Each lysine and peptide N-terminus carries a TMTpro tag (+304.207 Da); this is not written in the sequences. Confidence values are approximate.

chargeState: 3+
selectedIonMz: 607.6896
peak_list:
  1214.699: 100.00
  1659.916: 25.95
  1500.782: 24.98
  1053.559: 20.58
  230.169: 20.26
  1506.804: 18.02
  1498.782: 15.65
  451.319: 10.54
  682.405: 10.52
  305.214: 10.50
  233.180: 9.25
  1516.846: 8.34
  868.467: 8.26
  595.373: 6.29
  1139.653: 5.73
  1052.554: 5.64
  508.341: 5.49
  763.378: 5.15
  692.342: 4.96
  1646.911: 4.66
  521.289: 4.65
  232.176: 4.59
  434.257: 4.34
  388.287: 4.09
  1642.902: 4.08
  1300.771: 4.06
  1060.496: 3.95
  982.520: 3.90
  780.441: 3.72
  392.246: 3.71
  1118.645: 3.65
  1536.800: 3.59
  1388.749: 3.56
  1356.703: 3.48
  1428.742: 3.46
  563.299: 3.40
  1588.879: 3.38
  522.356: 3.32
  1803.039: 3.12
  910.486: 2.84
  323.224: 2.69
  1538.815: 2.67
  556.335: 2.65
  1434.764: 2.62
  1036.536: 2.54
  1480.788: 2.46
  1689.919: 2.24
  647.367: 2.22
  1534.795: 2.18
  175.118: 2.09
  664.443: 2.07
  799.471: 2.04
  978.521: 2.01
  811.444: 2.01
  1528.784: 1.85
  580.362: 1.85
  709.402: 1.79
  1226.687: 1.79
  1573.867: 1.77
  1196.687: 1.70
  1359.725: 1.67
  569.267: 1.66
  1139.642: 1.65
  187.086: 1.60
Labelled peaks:
| m/z | ion |
|---|---|
| 451.319 | y1 |
| 682.405 | y4 |
| 305.214 | cleaved tag |
| 868.467 | y6 |
| 595.373 | y3 |
| 1139.653 | b5 |
| 508.341 | y2 |
| 521.289 | b2 |
| 1300.771 | y7 |
| 392.246 | b1 |
| 811.444 | y5 |
| 1226.687 | b6 |
Best match: SEKGESSGK
P(correct): 90%
Modified residues: only the fixed ones | Molecular formula: C59[13C]21H136N14[15N]6O26 | Precursor mass error: +0.5 ppm | Share of listed intensity explained: 17% | Bonds covered: 8 of 8 | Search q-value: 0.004 | Observed mass: 1820.047 Da | Residues whose order the peaks leave open: none

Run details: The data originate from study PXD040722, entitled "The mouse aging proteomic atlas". Origin (species): Mus musculus. Sample details: strain: C57BL/6J; genotype: wild type; mixed in run: ages 6, 15, 24 and 30 months. The peptides result from digestion with trypsin. Spectra from Orbitrap Fusion Lumos.